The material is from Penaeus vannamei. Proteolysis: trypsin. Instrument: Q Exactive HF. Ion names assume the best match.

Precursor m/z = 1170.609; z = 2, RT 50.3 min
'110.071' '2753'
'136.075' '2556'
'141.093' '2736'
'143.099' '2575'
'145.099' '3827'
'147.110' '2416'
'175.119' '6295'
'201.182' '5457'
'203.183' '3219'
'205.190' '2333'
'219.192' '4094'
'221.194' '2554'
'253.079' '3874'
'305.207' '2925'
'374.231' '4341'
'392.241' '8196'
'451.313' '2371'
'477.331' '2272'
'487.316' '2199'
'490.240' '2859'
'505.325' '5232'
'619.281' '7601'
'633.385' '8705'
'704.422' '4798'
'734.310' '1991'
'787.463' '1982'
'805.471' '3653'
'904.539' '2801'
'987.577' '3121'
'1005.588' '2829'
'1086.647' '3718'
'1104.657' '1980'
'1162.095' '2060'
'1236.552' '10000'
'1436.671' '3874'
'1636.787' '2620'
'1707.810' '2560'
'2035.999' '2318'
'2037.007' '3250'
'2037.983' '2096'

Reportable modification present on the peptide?
Yes. The peptide carries the following: an iTRAQ 8-plex tag on the N-terminus.

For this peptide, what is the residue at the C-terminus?
Arginine, symbol R.

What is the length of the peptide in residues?
Peptide length = 17 residues.

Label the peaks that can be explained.
| m/z | ion |
|---|---|
| 175.119 | y1 |
| 490.240 | y3 |
| 619.281 | y4 |
| 734.310 | y5 |
| 1236.552 | y9 |
| 1436.671 | y11 |
| 1636.787 | y13 |
| 1707.810 | y14 |
| 392.241 | b1 |
| 505.325 | b2 |
| 633.385 | b3 |
| 704.422 | b4 |
| 805.471 | b5 |
| 904.539 | b6 |
| 1005.588 | b7 |
| 1104.657 | b8 |
| 487.316 | b2-H2O |
| 787.463 | b5-H2O |
| 987.577 | b7-H2O |
| 1086.647 | b8-H2O |
| 477.331 | a2 |
| 1162.095 | precursor-NH3++ |
| 136.075 | immonium Y |

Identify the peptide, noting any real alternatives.
(+304.21)-SLQATVTVPLYEDEWER - secure, 99%

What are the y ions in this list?
y1, y3, y4, y5, y9, y11, y13 and y14.

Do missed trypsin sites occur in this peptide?
No missed sites.